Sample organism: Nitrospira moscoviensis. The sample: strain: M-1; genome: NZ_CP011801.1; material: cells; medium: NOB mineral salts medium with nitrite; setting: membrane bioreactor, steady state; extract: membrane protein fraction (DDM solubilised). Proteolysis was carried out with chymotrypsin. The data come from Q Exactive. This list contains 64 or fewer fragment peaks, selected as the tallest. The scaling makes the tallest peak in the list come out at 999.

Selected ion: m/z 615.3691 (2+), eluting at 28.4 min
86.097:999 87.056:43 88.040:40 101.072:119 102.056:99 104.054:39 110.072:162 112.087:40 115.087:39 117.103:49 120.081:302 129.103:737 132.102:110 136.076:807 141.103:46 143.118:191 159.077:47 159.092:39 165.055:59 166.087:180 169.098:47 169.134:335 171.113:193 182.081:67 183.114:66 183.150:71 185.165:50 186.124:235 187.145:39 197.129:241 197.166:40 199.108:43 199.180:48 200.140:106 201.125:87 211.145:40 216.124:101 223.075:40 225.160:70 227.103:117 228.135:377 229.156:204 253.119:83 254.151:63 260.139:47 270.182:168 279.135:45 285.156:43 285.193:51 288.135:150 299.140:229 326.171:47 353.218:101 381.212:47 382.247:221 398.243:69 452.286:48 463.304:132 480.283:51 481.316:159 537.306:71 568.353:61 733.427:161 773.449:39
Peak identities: 86.10 (imm. L/I), 101.07 (imm. Q), 120.08 (imm. F), 143.12 (a(2)), 166.09 (y(1)), 171.11 (b(2)), 253.12 (y(2)), 254.15 (internal PVG), 270.18 (b(3)), 285.19 (internal VGK), 353.22 (internal VPVG), 381.21 (b(4)-NH3), 382.25 (internal PVGK), 398.24 (b(4)), 480.28 (y(4)), 481.32 (internal PVGKV), 537.31 (y(5)), 733.43 (y(7))
Sequence: GIVQVPVGKVSF
Est. probability: 95%
Modifications: none; Monoisotopic mass: 1228.7180 Da; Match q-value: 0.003; Organism: Nitrospira moscoviensis; Termini: one end was not made by the enzyme; Order not fixed by the main ion series: G1-I2, P6-V7, K9-V10